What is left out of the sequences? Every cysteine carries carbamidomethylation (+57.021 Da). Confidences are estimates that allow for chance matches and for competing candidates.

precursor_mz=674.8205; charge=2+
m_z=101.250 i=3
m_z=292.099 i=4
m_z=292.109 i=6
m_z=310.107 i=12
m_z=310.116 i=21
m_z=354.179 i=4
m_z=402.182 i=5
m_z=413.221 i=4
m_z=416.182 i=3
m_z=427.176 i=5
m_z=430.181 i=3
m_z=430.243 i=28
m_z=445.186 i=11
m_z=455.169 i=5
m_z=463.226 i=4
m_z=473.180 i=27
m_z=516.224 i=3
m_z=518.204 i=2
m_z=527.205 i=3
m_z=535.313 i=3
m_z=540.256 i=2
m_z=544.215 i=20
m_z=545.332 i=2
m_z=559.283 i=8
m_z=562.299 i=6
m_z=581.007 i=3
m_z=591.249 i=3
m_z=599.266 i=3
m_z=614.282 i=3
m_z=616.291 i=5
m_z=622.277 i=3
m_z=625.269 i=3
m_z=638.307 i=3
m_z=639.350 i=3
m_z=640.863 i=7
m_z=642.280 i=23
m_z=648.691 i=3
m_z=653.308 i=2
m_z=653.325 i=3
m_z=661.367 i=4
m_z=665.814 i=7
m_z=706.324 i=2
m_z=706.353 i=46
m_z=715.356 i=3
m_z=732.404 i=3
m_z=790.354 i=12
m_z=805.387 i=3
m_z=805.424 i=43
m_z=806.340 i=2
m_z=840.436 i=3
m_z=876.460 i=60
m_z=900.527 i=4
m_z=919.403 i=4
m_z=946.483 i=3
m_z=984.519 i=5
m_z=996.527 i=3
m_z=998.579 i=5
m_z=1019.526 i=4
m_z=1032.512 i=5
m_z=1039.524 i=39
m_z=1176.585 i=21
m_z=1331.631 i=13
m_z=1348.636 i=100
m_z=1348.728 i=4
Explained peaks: 430.243 -> y4, 559.283 -> y5 +E, 706.353 -> y6 +F, 805.424 -> y7 +V, 876.460 -> y8 +A, 1039.524 -> y9 +Y, 1176.585 -> y10 +H, 310.116 -> b3 +GDH, 473.180 -> b4 +Y, 544.215 -> b5 +A, 790.354 -> b7 +VF, 919.403 -> b8 +E, 292.109 -> b3-H2O, 455.169 -> b4-H2O, 625.269 -> b6-H2O, 445.186 -> a4, 516.224 -> a5, 665.814 -> p-H2O 2+, 1348.636 -> p
Candidates, best first:
#1 GDHYAVFEPGTR	99%
Elemental formula: C60H85N17O19
Explained intensity: 70%
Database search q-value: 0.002
Observed mass: 1347.626 Da
Residues whose order the peaks leave open: G1-D2, P9-R12

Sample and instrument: The sample was digested using trypsin. Run on timsTOF Pro.